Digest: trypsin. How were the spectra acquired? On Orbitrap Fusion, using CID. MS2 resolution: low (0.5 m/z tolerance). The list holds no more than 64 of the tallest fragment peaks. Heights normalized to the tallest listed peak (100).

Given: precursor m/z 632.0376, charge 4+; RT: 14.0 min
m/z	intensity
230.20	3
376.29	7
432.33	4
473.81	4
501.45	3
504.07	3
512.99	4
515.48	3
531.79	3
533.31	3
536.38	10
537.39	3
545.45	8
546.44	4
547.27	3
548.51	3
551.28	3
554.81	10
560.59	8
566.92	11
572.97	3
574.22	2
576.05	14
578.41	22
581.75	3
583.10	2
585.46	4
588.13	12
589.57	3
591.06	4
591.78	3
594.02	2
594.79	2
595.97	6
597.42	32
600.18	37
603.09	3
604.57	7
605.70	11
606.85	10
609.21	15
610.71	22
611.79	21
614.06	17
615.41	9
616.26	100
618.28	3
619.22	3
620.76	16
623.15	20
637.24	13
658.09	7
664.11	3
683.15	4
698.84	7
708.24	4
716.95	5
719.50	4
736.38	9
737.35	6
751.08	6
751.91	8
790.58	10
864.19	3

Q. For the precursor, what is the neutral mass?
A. The calculation (m/z − 1.00728) × 4 returns 2524.121 Da.

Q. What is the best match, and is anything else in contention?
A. [TMT6plex]-SDM[Oxidation]ETHM[Oxidation]AAEHC[Carbamidomethyl]QVTC[Carbamidomethyl]K[TMT6plex] (prob. 99%)

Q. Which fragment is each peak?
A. 376.29: y1 | 536.38: y2 | 637.24: y3 | 736.38: y4 | 716.95: y10++ | 790.58: y11++ | 432.33: b2 | 708.24: b4 | 554.81: b12+++ | 597.42: b13+++ | 609.21: b9-H2O++ | 551.28: a3 | 537.39: y2 isotope

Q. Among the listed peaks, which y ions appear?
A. y1, y2, y3, y4, y10 and y11.

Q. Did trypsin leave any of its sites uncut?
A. None.